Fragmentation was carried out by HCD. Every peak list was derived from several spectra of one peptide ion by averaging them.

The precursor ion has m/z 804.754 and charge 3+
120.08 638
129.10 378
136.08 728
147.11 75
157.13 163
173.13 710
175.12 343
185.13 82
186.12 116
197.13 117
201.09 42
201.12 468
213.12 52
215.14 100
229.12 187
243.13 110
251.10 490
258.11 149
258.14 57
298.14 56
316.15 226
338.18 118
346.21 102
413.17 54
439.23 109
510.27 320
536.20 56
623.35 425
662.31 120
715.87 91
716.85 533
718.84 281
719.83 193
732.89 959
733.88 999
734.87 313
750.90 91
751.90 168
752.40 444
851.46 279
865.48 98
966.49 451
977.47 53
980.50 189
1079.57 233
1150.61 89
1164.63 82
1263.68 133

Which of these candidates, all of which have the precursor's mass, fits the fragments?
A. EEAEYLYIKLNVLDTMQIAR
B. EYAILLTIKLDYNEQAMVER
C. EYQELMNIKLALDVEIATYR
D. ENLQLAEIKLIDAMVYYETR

C, which is EYQELMNIKLALDVEIATYR.

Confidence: 0.99
Interpreted peaks: 136.08 = immonium Y, 966.49 = y8, 752.40 = y6, 623.35 = y5, 175.12 = y1, 510.27 = y4, 851.46 = y7, 1079.57 = y9, 1263.68 = y11, 338.18 = y2, 439.23 = y3, 1150.61 = y10